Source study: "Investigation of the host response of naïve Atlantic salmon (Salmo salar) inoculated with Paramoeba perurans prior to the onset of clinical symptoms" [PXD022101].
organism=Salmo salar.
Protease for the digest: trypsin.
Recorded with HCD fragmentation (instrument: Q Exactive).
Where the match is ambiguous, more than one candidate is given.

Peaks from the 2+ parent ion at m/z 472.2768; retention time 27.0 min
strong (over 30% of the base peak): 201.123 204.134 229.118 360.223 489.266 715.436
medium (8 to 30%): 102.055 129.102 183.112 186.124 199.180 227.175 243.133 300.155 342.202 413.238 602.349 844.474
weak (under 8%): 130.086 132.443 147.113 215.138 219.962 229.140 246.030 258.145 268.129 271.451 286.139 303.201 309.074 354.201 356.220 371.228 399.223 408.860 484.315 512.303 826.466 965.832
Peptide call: VELIEGVGK (prob. 0.99)
Mods: none; Error: +0.5 ppm; Intensity explained: 89%; Bonds covered: 8 of 8; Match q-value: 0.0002; Protein match: Complement C3 isoform X1 (LOC106564830, A0A1S3L7F1); Organism: Salmo salar; Observed mass: 942.539 Da; Order not shown by the fragments: none
Fragment annotation: 147.113 y1 | 204.134 y2 | 303.201 y3 | 360.223 y4 | 489.266 y5 | 602.349 y6 | 715.436 y7 | 844.474 y8 | 229.118 b2 | 342.202 b3 | 129.102 y1-H2O | 130.086 y1-NH3 | 186.124 y2-H2O | 826.466 y8-H2O | 201.123 a2 | 199.180 int(LI-CO) | 215.138 int(EL-CO) | 227.175 int(LI) | 243.133 int(EL) | 268.129 int(EGV-H2O) | 286.139 int(EGV) | 300.155 int(IEG) | 356.220 int(ELI) | 399.223 int(IEGV) | 413.238 int(LIEG) | 102.055 imm. E